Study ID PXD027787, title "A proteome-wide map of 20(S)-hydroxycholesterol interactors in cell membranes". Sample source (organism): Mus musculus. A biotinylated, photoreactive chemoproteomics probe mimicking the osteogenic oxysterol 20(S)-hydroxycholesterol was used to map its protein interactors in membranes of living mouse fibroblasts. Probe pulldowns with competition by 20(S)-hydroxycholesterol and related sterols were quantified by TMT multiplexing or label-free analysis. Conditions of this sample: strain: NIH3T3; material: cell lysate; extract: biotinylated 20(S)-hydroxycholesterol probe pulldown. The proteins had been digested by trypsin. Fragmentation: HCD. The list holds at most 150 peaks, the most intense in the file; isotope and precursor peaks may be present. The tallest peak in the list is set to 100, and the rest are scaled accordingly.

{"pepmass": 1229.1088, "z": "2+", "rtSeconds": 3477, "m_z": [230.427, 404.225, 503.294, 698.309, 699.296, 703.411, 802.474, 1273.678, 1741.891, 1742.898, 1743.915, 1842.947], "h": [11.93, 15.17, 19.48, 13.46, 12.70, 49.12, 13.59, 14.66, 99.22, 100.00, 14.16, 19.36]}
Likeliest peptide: SDGNQLTPEEIENDLVTVVTQR
Probability: 90%
Mods: none
Formula: C102H169N29O41
Precursor mass error: -0.0 ppm
Share of listed intensity explained: 97%
Bonds covered: 7 of 21
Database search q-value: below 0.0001
Taxon: Mus musculus
Neutral mass: 2456.203 Da
Residues whose order the peaks leave open: S1-L6, P8-I11, E12-L15, T17-V18, T20-R22
Annotated peaks:
404.225 y_3
503.294 y_4
698.309 b_7-H2O
699.296 b_7-NH3
703.411 y_6
802.474 y_7
1273.678 y_11
1741.891 y_15
1742.898 y_15 M+1
1743.915 y_15 M+2
1842.947 y_16